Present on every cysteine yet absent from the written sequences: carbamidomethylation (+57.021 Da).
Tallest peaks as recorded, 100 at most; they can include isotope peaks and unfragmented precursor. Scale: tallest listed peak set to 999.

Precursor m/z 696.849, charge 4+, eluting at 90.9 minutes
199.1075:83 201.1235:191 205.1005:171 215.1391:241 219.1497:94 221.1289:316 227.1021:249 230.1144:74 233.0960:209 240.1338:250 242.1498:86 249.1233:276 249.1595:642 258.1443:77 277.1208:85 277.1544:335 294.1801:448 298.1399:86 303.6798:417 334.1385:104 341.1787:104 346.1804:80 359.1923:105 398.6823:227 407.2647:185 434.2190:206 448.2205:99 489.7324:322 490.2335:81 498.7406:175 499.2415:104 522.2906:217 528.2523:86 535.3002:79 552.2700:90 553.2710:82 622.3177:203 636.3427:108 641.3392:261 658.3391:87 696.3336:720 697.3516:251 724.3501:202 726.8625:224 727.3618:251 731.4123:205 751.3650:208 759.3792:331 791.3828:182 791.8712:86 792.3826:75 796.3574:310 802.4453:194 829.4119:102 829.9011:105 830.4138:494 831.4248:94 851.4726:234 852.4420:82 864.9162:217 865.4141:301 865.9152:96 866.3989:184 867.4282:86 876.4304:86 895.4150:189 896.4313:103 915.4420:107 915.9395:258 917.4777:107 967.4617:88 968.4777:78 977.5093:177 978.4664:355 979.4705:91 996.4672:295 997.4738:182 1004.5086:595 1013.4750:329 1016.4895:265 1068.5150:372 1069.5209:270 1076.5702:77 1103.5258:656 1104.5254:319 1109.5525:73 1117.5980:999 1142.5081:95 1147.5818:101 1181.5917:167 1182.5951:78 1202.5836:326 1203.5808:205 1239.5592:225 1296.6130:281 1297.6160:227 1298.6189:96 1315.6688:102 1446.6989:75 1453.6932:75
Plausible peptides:
#1 KAQHSEDVTIQTMLVSWAHAEQFK: near certain
Modified residues: none; Theoretical neutral mass: 2783.3701 Da; Intensity explained: 37%; Bond coverage: 13 of 23; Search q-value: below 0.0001; Source protein: Uncharacterized protein (SMU_1436c, Q8DTB8); Species: Streptococcus mutans; Observed mass: 2783.367 Da; Residues whose order the peaks leave open: K1-D7, Q11-T12, A20-Q22, F23-K24
Matched peaks: y(2)-NH3 at 277.1544, y(2) at 294.1801, internal-TML at 346.1804, b(7)++ at 398.6823, b(8)++ at 448.2205, b(9)-H2O++ at 489.7324, b(9)-H2O++ 13C at 490.2335, b(9)++ at 498.7406, b(9)++ 13C at 499.2415, y(9)++ at 552.2700, y(5) at 622.3177, y(11)++ at 658.3391, y(6) at 759.3792, b(7) at 796.3574, y(14)-H2O++ at 829.4119, y(14)-NH3++ at 829.9011, y(7) at 830.4138, y(7) 13C at 831.4248, a(8) at 867.4282, b(16)-NH3++ at 876.4304, b(8) at 895.4150, a(9) at 968.4777, b(9)-H2O at 978.4664, b(9)-H2O 13C at 979.4705, b(9) at 996.4672, b(9) 13C at 997.4738, b(18)-H2O++ at 1004.5086, y(8) at 1016.4895, y(9) at 1103.5258, y(9) 13C at 1104.5254, b(10) at 1109.5525, y(10) at 1202.5836, y(10) 13C at 1203.5808, y(11) at 1315.6688, y(12) at 1446.6989

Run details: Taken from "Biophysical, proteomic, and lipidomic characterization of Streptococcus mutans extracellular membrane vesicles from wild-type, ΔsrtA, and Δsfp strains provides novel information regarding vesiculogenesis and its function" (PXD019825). The specimen is from Streptococcus mutans serotype C. Sample conditions: material: cytoplasmic membrane; medium: Terleckyj defined medium; genotype: wild type. Protein cleavage by trypsin. Spectra were acquired on Q Exactive HF.